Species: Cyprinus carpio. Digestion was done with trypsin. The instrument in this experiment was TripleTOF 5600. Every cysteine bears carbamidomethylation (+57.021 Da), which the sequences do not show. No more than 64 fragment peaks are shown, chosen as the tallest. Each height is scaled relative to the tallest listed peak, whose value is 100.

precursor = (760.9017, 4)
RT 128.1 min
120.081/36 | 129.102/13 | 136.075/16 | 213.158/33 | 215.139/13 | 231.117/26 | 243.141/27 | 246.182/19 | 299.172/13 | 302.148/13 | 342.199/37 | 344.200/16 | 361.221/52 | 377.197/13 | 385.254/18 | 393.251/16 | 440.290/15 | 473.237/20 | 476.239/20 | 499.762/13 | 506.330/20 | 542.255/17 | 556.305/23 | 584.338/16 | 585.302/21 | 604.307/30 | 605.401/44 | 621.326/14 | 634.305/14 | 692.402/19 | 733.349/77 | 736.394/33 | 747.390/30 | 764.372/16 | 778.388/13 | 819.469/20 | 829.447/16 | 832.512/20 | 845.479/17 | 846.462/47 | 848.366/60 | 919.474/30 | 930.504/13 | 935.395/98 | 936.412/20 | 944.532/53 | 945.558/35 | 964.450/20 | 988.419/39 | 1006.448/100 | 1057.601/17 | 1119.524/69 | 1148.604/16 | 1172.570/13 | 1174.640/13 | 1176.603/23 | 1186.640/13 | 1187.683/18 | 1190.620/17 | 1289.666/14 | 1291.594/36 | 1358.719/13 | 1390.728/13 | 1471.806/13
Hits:
* VLELEYVKSDIISLFTALASDEQDSVR 99%
Modified residues: none
Chemical formula: C135H218N32O47
Monoisotopic mass: 3039.5652 Da
Bond coverage: 15 of 26
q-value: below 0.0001
Stretches of unproven order: V1-L2, L4-E5, K8-D10, I11-F15, T16-A17, S25-R27
Matched peaks: {"y3": 361.221, "y4": 476.239, "y5": 604.307, "y6": 733.349, "y7": 848.366, "y8": 935.395, "y9": 1006.448, "y10": 1119.524, "y12": 1291.594, "b2": 213.158, "b3": 342.199, "b5": 584.338, "b6": 747.390, "b7": 846.462, "b10": 1176.603, "y9-H2O": 988.419, "y11-H2O": 1172.570, "b13-H2O": 1471.806, "b13-H2O^2": 736.394, "F immonium": 120.081, "Y immonium": 136.075}